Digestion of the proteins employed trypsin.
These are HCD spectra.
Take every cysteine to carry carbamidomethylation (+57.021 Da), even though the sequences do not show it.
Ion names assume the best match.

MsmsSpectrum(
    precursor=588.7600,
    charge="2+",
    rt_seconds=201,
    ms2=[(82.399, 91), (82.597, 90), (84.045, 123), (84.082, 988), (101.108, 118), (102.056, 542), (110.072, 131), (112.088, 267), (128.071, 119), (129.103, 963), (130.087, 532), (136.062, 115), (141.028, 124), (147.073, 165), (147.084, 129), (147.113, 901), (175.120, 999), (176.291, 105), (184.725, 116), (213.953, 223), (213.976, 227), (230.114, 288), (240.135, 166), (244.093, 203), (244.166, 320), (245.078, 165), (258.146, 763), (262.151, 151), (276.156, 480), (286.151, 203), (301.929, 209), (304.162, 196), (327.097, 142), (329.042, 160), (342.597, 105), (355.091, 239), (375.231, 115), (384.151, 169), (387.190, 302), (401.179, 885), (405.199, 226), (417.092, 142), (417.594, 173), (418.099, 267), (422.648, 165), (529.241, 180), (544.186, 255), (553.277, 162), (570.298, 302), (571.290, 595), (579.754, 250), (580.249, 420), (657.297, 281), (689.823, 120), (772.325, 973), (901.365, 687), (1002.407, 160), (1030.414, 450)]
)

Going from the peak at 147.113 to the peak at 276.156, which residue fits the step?
The match is glutamate (E): gap 129.043, residue mass 129.043.

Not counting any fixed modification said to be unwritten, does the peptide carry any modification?
No, there is none to report.

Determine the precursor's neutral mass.
The neutral mass is 1175.505 Da, from (m/z − 1.00728) × 2.

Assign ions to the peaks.
147.11  y(1)
276.16  y(2)
405.20  y(3)
286.15  b(2)
401.18  b(3)
529.24  b(4)
657.30  b(5)
772.33  b(6)
901.37  b(7)
1030.41  b(8)
129.10  y(1)-H2O
130.09  y(1)-NH3
258.15  y(2)-H2O
387.19  y(3)-H2O
1002.41  y(8)-H2O
384.15  b(3)-NH3
579.75  parent-H2O^2
580.25  parent-NH3^2
244.09  DQ internal
245.08  ED internal
84.05  imm. E-H2O
84.08  imm. K-NH3
101.11  imm. K
102.06  imm. E
112.09  imm. R-NH3

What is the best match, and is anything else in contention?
{"REDQQDEEK": 0.99}

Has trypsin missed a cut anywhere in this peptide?
1 in total, after R1.

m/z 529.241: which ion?
m/z 529.241 represents b(4), namely the first 4 residues (REDQ), charge 1+.

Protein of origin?
Zinc finger CCCH domain-containing protein 13 (ZC3H13, Q5T200), residues 1480 to 1488.

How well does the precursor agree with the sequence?
The m/z calculates to 588.7600, so the error is 0.0 ppm.